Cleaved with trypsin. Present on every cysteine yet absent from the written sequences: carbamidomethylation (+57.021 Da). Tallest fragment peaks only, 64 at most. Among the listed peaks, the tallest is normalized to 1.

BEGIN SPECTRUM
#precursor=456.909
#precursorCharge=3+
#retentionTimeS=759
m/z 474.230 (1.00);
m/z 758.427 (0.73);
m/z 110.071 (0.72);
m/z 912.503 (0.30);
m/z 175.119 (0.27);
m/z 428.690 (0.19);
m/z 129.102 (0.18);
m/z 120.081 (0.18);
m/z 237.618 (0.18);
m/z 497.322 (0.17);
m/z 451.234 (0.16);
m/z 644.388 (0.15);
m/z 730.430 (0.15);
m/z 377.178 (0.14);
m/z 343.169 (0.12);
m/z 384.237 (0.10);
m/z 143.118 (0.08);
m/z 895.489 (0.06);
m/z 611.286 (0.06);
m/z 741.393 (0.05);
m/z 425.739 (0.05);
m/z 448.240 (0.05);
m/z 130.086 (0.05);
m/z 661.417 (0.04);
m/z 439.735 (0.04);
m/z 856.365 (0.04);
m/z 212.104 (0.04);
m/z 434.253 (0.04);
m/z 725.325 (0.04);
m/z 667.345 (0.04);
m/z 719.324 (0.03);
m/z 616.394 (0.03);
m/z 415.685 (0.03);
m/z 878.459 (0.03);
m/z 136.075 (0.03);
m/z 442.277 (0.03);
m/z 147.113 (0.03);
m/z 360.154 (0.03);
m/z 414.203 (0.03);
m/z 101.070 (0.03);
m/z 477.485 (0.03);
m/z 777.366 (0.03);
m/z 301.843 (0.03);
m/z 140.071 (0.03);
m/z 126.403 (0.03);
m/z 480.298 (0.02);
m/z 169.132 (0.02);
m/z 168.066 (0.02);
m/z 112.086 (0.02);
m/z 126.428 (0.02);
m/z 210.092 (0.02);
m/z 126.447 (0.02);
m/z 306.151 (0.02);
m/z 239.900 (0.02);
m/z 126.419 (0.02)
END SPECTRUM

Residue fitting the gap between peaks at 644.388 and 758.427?
Spacing 114.039 -> asparagine (N), residue mass 114.043.

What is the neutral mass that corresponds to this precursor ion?
In daltons, 1367.705, from (m/z − 1.00728) × 3.

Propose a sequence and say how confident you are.
1. RVQLFNHPSDR 99%

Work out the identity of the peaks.
101.070,Imm-Q
110.071,Imm-H
112.086,Imm-R-17
120.081,b2-17^2
175.119,y1
237.618,y4^2
306.151,y5^2
360.154,y3-17
377.178,y3
384.237,b3
439.735,b7-17^2
448.240,b7^2
451.234,prec-17^3
474.230,y4
480.298,b4-17
497.322,b4
611.286,y5
616.394,a5
644.388,b5
725.325,y6
730.430,a6
741.393,b6-17
758.427,b6
878.459,b7-17
895.489,b7

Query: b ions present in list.
b3, b4, b5, b6 and b7.

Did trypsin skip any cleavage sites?
1, after R1.

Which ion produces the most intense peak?
The annotation at m/z 474.230 is y4, which stands for the last 4 residues (PSDR), charge 1+.